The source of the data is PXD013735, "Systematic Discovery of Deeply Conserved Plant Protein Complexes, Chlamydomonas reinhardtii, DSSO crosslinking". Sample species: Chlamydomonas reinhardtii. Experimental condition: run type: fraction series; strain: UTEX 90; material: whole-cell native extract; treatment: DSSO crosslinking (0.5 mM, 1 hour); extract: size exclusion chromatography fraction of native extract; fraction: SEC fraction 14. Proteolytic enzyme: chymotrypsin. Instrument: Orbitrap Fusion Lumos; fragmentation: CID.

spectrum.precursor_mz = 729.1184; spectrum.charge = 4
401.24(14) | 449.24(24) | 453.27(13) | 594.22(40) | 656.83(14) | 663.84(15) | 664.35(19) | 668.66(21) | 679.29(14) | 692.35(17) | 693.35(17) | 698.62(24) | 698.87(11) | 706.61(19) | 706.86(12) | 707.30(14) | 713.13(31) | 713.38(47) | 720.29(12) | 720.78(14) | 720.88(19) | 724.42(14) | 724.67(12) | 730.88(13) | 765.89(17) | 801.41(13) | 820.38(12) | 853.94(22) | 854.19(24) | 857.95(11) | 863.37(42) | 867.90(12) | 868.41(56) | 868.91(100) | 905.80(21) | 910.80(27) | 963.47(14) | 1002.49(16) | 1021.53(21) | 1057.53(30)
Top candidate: GVDASAAAPVAM[+15.9949]AAIAAPGAAAAPAVEEKTTF (confidence 60%)
Peak labels: precursor-CH4SO(4+) at 713.13 | precursor-CH4SO(4+) iso1 at 713.38 | y16(2+) at 765.89 | y17(2+) at 801.41 | y18(2+) at 857.95 | y9 at 1021.53